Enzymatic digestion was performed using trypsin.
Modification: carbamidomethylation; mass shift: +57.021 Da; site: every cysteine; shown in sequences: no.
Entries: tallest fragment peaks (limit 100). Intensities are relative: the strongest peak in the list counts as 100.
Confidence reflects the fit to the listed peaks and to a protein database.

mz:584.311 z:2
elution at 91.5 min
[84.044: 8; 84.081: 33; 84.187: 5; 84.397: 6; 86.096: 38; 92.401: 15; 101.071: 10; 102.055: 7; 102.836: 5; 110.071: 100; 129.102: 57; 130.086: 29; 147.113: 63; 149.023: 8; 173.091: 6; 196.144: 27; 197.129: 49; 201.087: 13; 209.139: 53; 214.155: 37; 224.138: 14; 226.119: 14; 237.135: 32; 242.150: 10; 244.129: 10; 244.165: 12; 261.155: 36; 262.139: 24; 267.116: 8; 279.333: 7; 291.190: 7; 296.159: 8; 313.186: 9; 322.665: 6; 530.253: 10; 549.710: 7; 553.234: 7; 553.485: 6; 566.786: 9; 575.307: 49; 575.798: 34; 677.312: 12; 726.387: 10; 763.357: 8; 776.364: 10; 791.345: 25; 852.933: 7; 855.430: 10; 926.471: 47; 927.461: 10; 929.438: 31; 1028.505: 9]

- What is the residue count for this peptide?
  Length: 10 residues.

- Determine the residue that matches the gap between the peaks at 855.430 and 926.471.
  The distance between the peaks is 71.041, which fits the residue mass of alanine (A), 71.037.

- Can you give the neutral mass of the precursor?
  The neutral mass is 1166.607 Da, from (m/z − 1.00728) × 2.

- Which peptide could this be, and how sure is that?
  {"QLAETNHLNK": 0.98}

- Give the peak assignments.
  - Imm-E-H2O, 84.04
- Imm-K-NH3, 84.08
- Imm-L/I, 86.10
- a1, 101.07
- Imm-E, 102.06
- Imm-H, 110.07
- y1-H2O, 129.10
- y1-NH3, 130.09
- y1, 147.11
- int. AE-CO, 173.09
- int. AE, 201.09
- a2, 214.16
- b2-H2O, 224.14
- b2, 242.15
- y2-NH3, 244.13
- y2, 261.16
- b3-NH3, 296.16
- b3, 313.19
- prec-H2O++, 575.31
- prec-NH3++, 575.80
- y6, 726.39
- b7-H2O, 776.36
- y7, 855.43
- y8, 926.47